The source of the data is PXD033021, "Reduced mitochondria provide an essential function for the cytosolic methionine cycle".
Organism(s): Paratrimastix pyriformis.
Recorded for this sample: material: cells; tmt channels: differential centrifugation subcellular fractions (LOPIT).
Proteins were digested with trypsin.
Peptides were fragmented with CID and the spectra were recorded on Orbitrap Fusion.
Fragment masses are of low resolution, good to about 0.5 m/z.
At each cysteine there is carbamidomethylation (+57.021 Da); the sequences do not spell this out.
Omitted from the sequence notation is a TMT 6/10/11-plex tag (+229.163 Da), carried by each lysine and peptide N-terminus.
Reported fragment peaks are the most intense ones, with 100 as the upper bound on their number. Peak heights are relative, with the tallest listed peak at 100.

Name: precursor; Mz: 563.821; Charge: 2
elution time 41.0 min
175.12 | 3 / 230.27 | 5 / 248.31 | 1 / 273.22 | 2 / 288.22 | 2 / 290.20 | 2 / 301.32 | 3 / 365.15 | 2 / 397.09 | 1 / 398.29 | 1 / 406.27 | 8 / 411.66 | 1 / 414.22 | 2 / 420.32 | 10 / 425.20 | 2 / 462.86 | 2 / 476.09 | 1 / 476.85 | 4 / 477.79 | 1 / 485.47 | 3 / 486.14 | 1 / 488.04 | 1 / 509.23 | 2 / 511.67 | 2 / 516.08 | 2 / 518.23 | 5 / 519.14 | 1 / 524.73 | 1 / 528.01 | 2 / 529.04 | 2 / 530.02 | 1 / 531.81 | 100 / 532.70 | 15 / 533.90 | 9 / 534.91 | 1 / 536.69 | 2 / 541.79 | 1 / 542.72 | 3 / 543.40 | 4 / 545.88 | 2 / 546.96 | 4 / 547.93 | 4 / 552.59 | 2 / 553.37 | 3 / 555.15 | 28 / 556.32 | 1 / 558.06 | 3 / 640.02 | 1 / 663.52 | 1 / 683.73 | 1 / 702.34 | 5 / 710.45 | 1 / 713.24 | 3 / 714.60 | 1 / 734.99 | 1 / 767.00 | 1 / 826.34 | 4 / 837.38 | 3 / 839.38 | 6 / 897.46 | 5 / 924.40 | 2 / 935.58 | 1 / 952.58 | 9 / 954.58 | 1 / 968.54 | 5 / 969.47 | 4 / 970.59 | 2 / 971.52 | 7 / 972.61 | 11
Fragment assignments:
175.12	y1
420.32	b5++
553.37	y4
702.34	b4
713.24	y5
826.34	y6
839.38	b5
952.58	b6
Plausible peptides:
#1 ALCQHLR (very high)
Mods: only the fixed ones
Explained intensity: 13%
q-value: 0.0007
Source protein: Pentatricopeptide repeat domain-containing protein 1 (PAPYR_2893, A0ABQ8UNC0)